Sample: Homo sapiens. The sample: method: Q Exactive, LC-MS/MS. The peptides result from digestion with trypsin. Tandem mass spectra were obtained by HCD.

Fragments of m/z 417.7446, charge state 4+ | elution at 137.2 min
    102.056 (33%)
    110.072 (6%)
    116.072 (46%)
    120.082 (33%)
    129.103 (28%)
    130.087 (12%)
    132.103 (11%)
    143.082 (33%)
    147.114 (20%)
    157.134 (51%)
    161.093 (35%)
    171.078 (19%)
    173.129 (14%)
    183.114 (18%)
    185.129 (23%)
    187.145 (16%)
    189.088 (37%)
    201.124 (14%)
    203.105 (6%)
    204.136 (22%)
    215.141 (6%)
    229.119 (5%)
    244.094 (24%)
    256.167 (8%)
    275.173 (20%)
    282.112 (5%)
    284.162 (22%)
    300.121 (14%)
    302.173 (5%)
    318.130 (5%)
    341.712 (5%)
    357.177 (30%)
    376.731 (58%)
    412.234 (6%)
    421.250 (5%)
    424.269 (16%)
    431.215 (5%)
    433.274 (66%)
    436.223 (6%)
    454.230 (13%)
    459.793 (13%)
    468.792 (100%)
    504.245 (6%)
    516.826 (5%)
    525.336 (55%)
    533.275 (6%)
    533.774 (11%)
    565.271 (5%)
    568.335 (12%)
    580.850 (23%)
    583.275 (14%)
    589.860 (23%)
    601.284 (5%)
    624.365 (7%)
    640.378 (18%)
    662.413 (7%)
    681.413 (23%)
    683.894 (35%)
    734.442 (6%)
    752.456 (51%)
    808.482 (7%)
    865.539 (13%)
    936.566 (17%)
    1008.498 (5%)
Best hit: STISTELALALRHAGK 0.99
PTMs: none
Formula: C72H126N22O23
Intensity explained: 74%
Bonds covered: 14 of 15
Neutral mass: 1666.949 Da
Stretches of unproven order: S1-T2
Peak identities:
immonium E 102.056
immonium H 110.072
y1-H2O 129.103
y1-NH3 130.087
y1 147.114
internal-LA-CO 157.134
a2 161.093
b2-H2O 171.078
internal-IS-CO 173.129
internal-IS-H2O 183.114
internal-LA 185.129
internal-TI-CO 187.145
b2 189.088
internal-IS 201.124
y2 204.136
internal-TI 215.141
internal-ALA 256.167
y3 275.173
b3-H2O 284.162
internal-STE-H2O 300.121
b3 302.173
internal-STE 318.130
y7++ 376.731
y4 412.234
internal-ISTE 431.215
y8++ 433.274
y9++ 468.792
y10-NH3++ 516.826
y10++ 525.336
y5 568.335
y11-H2O++ 580.850
y11++ 589.860
b6-H2O 601.284
y12++ 640.378
y6 681.413
y13++ 683.894
y7 752.456
y8 865.539
y9 936.566